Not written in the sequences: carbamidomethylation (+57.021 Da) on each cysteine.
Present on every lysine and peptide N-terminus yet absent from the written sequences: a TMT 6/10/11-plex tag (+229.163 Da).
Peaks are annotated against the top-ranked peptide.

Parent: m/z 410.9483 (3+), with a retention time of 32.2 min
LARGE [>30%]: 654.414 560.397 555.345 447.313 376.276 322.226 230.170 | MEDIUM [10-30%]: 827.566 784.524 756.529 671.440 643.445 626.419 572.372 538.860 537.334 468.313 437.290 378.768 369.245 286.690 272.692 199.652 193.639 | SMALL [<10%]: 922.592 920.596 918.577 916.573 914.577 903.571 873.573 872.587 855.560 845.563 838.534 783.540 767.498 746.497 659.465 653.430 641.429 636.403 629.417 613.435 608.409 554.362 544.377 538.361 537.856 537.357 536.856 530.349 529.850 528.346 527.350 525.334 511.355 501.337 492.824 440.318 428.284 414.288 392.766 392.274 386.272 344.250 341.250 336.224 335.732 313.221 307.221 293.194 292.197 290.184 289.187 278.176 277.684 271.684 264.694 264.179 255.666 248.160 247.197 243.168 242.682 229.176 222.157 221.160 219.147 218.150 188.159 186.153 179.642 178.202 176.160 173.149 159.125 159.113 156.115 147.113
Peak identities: b(1) 2+ = 193.639; cleaved tag = 230.170; b(3)-H2O 2+ = 277.684; b(3)-NH3 2+ = 278.176; b(3) 2+ = 286.690; b(4) 2+ = 336.224; y(1) = 376.276; b(1) = 386.272; b(5) 2+ = 392.766; b(6) 2+ = 428.284; y(2) = 447.313; b(2)-NH3 = 468.313; a(3) = 544.377; b(3)-H2O = 554.362; b(3)-NH3 = 555.345; y(3) = 560.397; b(3) = 572.372; a(4) = 643.445; b(4)-H2O = 653.430; b(4)-NH3 = 654.414; y(4) = 659.465; b(4) = 671.440; y(5) = 746.497; a(5) = 756.529; b(5)-NH3 = 767.498; b(5) = 784.524; a(6) = 827.566; b(6)-NH3 = 838.534; y(6) = 845.563; b(6) = 855.560
Top candidate: RVSVIAK
Est. probability: 99%
Formula: C50[13C]8H105N13[15N]2O13
Mass error: +0.4 ppm
Intensity explained: 56%
Backbone bonds with an ion: 6 of 6
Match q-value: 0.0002
Organism: Mus musculus

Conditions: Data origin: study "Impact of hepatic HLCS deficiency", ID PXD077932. Derived from Mus musculus. Sample details: run type: fraction series; material: liver; genotype: Hlcs floxed; time: 24 h fasted; tmt mix: eGFP-injected control and iCre-injected Hlcs liver knockout; fraction: 11. Protein cleavage by trypsin. The mass spectrometer used was Orbitrap Fusion Lumos, with HCD as the fragmentation method.